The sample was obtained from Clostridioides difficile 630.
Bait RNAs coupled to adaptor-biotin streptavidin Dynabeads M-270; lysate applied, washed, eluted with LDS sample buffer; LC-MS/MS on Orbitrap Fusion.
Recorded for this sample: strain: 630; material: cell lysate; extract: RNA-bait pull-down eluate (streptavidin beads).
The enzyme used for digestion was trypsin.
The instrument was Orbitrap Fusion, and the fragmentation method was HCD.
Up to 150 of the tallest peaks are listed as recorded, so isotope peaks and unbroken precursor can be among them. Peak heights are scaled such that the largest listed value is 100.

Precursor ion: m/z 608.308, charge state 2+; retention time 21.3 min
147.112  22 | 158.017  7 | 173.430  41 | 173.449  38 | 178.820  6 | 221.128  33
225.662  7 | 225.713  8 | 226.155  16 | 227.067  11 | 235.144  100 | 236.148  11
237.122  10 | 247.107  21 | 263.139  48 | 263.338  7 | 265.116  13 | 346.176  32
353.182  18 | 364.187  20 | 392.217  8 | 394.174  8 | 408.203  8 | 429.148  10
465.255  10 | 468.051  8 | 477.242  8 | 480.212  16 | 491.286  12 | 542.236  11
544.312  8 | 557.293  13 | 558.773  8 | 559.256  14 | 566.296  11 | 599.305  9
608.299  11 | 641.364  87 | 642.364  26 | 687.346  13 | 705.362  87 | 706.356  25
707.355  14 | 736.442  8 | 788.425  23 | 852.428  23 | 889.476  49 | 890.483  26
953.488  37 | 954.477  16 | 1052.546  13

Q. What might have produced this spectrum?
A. VYTFPKM[+15.9949]GEK
Estimated confidence: confident, 99%

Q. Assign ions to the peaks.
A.
147.112,y1
226.155,PK internal
235.144,a2
236.148,a2 iso1
263.139,b2
346.176,b3-H2O
353.182,y6++
364.187,b3
477.242,y8++
480.212,y4
544.312,y5-CH4SO
558.773,y9++
559.256,PKM[+15.9949]GE internal
599.305,prec-H2O++
641.364,y6-CH4SO
642.364,y6-CH4SO iso1
687.346,y6-H2O
705.362,y6
788.425,y7-CH4SO
852.428,y7
889.476,y8-CH4SO
890.483,y8-CH4SO iso1
1052.546,y9-CH4SO

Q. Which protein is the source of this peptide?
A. Aldehyde-alcohol dehydrogenase (adhE1, Q184F6), residues 584 to 593.

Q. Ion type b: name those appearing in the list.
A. b2 and b3.

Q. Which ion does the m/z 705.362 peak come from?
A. The peak at m/z 705.362 belongs to y6, i.e. the last 6 residues (PKMGEK), charge 1+.

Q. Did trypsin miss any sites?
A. 1, namely after K6.